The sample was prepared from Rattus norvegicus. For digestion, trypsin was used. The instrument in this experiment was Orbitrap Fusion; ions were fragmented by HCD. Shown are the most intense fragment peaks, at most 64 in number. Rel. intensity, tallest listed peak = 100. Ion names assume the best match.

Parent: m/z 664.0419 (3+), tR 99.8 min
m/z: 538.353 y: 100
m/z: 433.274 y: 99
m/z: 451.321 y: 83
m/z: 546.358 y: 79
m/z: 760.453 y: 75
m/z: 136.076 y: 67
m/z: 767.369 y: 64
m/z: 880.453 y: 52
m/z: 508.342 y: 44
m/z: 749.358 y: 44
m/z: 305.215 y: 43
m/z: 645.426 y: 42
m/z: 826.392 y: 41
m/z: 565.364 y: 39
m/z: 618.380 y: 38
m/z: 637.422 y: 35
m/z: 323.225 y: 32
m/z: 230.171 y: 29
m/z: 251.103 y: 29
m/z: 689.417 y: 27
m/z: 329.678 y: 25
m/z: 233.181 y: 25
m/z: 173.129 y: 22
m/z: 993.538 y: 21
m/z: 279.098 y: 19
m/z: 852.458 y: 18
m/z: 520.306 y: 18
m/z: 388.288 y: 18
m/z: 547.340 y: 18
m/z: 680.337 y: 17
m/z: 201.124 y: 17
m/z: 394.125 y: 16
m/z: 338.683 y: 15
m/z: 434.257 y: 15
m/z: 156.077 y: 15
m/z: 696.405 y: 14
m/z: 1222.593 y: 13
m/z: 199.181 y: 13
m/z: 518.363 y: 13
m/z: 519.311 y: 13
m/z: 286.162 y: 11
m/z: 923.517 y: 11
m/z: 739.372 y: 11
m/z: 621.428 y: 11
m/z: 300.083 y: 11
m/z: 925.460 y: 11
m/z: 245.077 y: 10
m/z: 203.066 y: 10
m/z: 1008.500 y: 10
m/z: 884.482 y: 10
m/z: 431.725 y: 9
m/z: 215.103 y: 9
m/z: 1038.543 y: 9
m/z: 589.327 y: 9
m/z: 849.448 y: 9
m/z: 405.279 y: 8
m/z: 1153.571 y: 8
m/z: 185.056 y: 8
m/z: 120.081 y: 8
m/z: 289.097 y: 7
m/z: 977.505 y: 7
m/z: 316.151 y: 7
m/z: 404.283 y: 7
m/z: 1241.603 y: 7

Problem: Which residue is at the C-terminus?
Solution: Lysine, written K.

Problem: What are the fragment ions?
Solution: y1 +K[TMTpro] = 451.321, y2 +N = 565.364, y3 +M = 696.405, y5 +ST = 884.482, b1 +[TMTpro]-Q = 433.274, b2 +S = 520.306, b3 +C[Carbamidomethyl] = 680.337, b4 +S = 767.369, b5 +I = 880.453, b6 +L = 993.538, b4-H2O = 749.358, a1 = 405.279, a4 = 739.372, a5 = 852.458, tag ion = 305.215

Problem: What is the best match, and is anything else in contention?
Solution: {"[TMTpro]-QSC[Carbamidomethyl]SILISTMNK[TMTpro]": 0.90}